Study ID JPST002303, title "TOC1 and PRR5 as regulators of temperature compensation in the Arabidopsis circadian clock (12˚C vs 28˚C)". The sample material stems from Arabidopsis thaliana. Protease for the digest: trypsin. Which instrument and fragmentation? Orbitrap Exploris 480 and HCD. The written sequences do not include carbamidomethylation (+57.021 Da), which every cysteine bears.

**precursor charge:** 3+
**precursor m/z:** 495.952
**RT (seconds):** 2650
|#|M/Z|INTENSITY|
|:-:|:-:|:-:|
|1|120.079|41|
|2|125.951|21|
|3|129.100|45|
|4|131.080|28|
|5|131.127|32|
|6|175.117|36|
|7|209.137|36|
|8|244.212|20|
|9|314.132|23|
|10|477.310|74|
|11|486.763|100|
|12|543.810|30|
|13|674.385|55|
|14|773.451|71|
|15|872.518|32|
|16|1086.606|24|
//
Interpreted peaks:
* 773.451 = y7
* 674.385 = y6
* 175.117 = y1
* 872.518 = y8
* 543.810 = y10++
* 131.080 = a2
* 1086.606 = y10
Rank 1: ASQLDVVVSNKLGR
Chance of being right: 90%
Share of listed intensity explained: 41%
Backbone bonds with an ion: 5 of 13
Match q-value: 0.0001
Organism: Arabidopsis thaliana
Neutral mass: 1484.834 Da
Order taken from the database: A1-L4, D5-V6, S9-G13